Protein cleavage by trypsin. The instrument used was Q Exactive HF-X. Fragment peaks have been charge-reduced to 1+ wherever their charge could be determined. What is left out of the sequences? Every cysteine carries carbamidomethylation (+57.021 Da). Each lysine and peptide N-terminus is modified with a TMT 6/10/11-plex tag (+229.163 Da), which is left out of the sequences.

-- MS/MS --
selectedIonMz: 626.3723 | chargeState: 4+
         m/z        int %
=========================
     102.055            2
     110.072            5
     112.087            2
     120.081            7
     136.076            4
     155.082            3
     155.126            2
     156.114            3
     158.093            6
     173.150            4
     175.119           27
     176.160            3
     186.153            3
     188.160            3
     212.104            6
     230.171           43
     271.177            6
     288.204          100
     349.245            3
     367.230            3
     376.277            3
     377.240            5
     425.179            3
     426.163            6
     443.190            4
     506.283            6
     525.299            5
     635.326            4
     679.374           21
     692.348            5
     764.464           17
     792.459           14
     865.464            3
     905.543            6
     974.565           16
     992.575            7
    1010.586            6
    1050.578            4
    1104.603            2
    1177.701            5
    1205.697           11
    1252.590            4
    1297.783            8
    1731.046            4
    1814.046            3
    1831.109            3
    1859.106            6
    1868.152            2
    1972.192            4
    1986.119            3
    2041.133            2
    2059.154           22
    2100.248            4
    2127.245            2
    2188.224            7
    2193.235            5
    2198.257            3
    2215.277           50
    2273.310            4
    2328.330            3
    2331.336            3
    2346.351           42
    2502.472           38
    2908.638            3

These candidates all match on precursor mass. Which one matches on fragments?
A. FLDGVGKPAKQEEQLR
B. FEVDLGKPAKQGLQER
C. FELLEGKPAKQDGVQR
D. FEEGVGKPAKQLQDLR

D; FEEGVGKPAKQLQDLR. Ion types: b and y; matched: 5 for A, 4 for B, 4 for C and 14 for D.

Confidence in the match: very high
Fragment matches:
* 288.20 = y2
* 2215.28 = b14
* 230.17 = whole tag
* 2502.47 = prec
* 175.12 = y1
* 1205.70 = b7
* 1297.78 = y9
* 120.08 = Imm-F
* 506.28 = b2
* 1859.11 = b11
* 271.18 = y2-NH3
* 158.09 = y1-NH3
* 377.24 = b1
* 692.35 = b4
* 1177.70 = a7
* 2100.25 = b13
* 635.33 = b3
* 1972.19 = b12
* 1731.05 = b10
* 1831.11 = a11
* 349.25 = a1
* 2198.26 = b14-NH3
* 102.06 = Imm-E
* 1868.15 = y13
* 112.09 = Imm-R-NH3